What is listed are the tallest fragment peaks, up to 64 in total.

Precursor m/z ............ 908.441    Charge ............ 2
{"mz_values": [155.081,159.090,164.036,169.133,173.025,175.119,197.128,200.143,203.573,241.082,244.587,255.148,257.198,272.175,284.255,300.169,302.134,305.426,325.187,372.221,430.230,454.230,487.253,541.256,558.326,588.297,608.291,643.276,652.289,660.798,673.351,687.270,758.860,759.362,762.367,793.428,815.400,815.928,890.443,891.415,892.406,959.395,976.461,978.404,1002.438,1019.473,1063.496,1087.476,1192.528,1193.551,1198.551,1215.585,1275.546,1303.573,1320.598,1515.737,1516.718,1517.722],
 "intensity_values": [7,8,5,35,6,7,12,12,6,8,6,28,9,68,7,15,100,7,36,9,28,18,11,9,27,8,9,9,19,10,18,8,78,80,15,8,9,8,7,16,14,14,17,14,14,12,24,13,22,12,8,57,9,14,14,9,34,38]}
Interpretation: WLPVQESSTDDKKPGE
Match confidence: 99%
Close rivals: none in contention
PTMs: none
Monoisotopic mass: 1814.8687 Da
Bond coverage: 10 of 15
Protein's organism: Homo sapiens
Precursor neutral mass: 1814.867 Da
Residues the ladder does not order: P3-V4, S8-D10, P14-E16
Annotation: 302.13 is y3, 430.23 is y4, 558.33 is y5, 673.35 is y6, 976.46 is y9, 1063.50 is y10, 1192.53 is y11, 1320.60 is y12, 660.80 is y12++, 1516.72 is y14, 758.86 is y14++, 815.40 is y15++, 300.17 is b2, 1303.57 is y12-NH3, 652.29 is y12-NH3++, 272.18 is a2, 155.08 is int PG, 169.13 is int PV-CO, 197.13 is int PV, 257.20 is int KK, 325.19 is int PVQ, 372.22 is int DKK, 454.23 is int PVQE, 487.25 is int DDKK, 159.09 is immonium W, 759.36 is y14++ isotope, 1517.72 is y14 isotope

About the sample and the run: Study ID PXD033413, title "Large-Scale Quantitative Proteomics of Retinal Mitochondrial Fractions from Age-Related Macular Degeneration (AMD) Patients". The sample comes from Homo sapiens. Sample conditions: material: retinal pigment epithelium, organelle-enriched fraction; clinical group: early AMD (Minnesota Grading System stage 2). Proteins were proteolysed with trypsin. Instrument | Orbitrap Fusion Lumos.